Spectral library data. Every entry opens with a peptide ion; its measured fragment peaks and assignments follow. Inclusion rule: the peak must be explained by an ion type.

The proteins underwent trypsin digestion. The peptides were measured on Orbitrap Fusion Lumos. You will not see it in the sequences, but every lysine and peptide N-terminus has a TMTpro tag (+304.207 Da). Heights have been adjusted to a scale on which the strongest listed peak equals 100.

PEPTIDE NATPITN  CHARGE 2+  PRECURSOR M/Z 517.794
183.149 15 internal PI-28
211.144 8 internal PI
215.139 5 internal IT
216.099 5 y2-18
217.081 18 y2-17
234.108 38 y2
305.215 6 intact tag
312.192 17 internal TPI
419.257 21 b1
426.234 5 y4-18
444.246 8 y4
462.299 9 a2
490.294 48 b2
563.348 19 a3
573.332 49 b3-18
591.342 100 b3
670.389 5 b4-18
688.393 6 b4
773.485 10 a5
801.479 21 b5
P(correct): 0.95

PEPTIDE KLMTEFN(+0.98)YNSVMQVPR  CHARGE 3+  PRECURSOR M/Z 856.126
255.145 10 y2-17
272.172 20 y2
305.214 8 intact tag
369.262 19 b1^2
371.241 9 y3
425.803 27 b2^2
491.324 22 b3^2
541.845 12 b4^2
606.370 22 b5^2
606.870 26 b5^2 M+1
630.335 13 y5
679.903 14 b6^2
729.410 7 y6
737.418 33 b7^2
816.440 14 y7
818.945 8 b8^2
850.448 10 precursor-17^3
930.478 19 y8
960.514 12 b11-17^2
1093.542 100 y9
1208.572 38 y10
1355.644 16 y11
1484.674 7 y12
1585.729 11 y13
P(correct): 0.99

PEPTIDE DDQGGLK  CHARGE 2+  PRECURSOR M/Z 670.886
305.214 33 intact tag
420.241 69 b1
451.319 100 y1
535.268 32 b2
564.404 10 y2
621.427 10 y3
661.878 16 precursor-18^2
662.373 40 precursor-17^2
663.325 17 b3
678.446 21 y4
720.347 10 b4
777.365 17 b5
789.476 10 y5-17
806.502 18 y5
862.457 25 a6
890.452 77 b6
904.501 5 y6-17
921.532 56 y6
P(correct): 0.99

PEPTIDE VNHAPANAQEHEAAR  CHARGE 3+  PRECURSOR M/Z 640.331
110.071 38 immonium H
141.102 5 internal AP-28
169.097 6 internal AP
175.119 6 y1
267.107 3 internal EH
283.140 9 internal PAN
317.193 8 y3
328.196 63 b3^2
354.177 5 internal APAN
363.714 23 b4^2
404.283 13 b1
412.188 4 y7-17^2
412.241 3 b5^2
446.234 5 y4
447.760 3 b6^2
490.329 5 a2
504.780 3 b7^2
513.242 8 y9^2
518.325 100 b2
548.759 8 y10^2
583.294 21 y5
588.773 6 y11-17^2
597.286 18 y11^2
627.390 14 a3
632.805 3 y12^2
655.384 28 b3
698.427 7 a4
712.336 11 y6
726.421 23 b4
823.371 5 y7-17
840.392 15 y7
911.433 17 y8
1008.441 3 y9-17
1025.477 19 y9
1096.513 18 y10
1176.543 7 y11-17
1193.565 77 y11
1264.610 7 y12
P(correct): 0.99

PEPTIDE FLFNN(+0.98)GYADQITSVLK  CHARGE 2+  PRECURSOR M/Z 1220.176
305.215 24 intact tag
424.288 16 a1
451.320 75 y1
452.283 73 b1
537.369 7 a2
564.404 67 y2
565.365 55 b2
663.474 24 y3
684.438 12 a3
712.435 39 b3
750.505 28 y4
798.482 10 a4
826.477 47 b4
851.551 50 y5
941.504 100 b5
964.638 13 y6
998.528 17 b6
1075.664 7 y7-17
1092.687 24 y7
1133.592 6 a7
1161.586 22 b7
1207.727 10 y8
1211.661 11 precursor-17^2
1232.628 16 b8
1278.755 11 y9
1347.653 31 b9
1441.826 9 y10
1475.717 16 b10
1498.848 49 y11
1588.802 13 b11
1613.878 16 y12
1689.840 6 b12
1727.905 5 y13
1857.916 12 b14-18
1874.995 7 y14
1875.957 6 b14
1989.037 6 b15
P(correct): 0.99